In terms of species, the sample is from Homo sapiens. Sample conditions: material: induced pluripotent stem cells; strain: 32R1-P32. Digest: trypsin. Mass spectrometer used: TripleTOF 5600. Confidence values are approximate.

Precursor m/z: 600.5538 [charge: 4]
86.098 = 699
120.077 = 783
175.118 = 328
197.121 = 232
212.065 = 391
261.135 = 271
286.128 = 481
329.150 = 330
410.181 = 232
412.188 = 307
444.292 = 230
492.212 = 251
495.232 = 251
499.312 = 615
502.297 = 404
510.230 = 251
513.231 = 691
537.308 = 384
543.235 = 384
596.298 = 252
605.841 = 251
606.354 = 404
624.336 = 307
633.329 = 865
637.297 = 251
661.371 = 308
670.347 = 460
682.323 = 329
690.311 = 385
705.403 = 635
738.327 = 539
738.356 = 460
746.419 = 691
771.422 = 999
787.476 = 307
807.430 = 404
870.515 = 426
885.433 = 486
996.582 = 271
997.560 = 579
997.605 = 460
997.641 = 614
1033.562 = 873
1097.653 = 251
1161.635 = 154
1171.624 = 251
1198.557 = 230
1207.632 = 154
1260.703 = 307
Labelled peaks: 175.118 = y1 +R, 537.308 = y4 +AYK, 624.336 = y5 +S, 771.422 = y6 +F, 1033.562 = y8 +YV, 1161.635 = y9 +K, 1260.703 = y10 +V, 212.065 = b2-17, 596.298 = prec-17^4, 86.098 = immonium L/I, 120.077 = immonium F
Top hit: NNYENYIDIVKYVFSAYKR
Chance of being right: 90%
PTMs: none; Chemical formula: C112H163N27O32; Precursor mass error: -4.0 ppm; Bonds covered: 7 of 18; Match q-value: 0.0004; Protein's organism: Homo sapiens; Observed mass: 2398.186 Da; Stretches of unproven order: N1-I9, Y12-V13, A16-K18